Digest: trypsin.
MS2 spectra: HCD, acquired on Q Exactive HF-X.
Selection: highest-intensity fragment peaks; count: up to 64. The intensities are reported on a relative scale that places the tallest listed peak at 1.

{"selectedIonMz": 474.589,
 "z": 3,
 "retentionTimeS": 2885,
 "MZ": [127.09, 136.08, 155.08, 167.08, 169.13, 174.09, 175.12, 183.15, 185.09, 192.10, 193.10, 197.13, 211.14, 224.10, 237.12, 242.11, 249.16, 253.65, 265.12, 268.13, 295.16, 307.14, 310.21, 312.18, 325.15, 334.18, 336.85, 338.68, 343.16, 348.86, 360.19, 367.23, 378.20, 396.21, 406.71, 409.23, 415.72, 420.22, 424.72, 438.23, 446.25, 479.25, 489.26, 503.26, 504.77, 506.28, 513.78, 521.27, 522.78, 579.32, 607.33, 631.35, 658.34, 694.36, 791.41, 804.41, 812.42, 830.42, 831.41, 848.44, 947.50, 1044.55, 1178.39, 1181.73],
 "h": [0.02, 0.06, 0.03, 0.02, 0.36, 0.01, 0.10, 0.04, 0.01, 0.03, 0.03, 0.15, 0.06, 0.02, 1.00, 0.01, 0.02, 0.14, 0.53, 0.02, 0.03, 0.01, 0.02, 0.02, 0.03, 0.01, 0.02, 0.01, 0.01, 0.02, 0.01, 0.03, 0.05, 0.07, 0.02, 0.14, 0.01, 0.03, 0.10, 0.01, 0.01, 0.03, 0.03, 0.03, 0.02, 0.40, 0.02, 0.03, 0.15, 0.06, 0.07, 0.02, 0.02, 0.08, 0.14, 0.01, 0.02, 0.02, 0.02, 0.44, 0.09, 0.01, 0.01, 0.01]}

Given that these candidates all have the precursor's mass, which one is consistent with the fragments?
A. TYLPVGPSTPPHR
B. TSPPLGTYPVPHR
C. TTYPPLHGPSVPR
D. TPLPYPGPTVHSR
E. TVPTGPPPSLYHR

A, namely TYLPVGPSTPPHR.

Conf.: high, 99%
Labelled peaks: 237.12: a2, 265.12: b2, 848.44: y8, 506.28: y4, 169.13: internal PV-CO, 522.78: y10^2, 197.13: internal PV, 791.41: y7, 409.23: y3, 253.65: y4^2, 424.72: y8^2, 175.12: y1, 947.50: y9, 694.36: y6, 607.33: y5, 396.21: y7^2, 136.08: immonium Y, 211.14: internal LP, 579.32: y11^2, 378.20: b3, 183.15: internal LP-CO, 295.16: y5-H2O^2, 367.23: internal LPVG, 155.08: internal GP, 489.26: y4-NH3, 224.10: internal GPS-H2O, 127.09: internal GP-CO, 830.42: y8-H2O, 831.41: y8-NH3, 167.08: internal PS-H2O, 631.35: b6, 310.21: internal LPV, 312.18: y2, 513.78: y10-H2O^2, 348.86: y10^3, 415.72: y8-H2O^2, 242.11: internal GPS, 1044.55: y10, 438.23: internal PVGPS, 338.68: y6-H2O^2, 343.16: internal GPST, 360.19: b3-H2O, 185.09: internal PS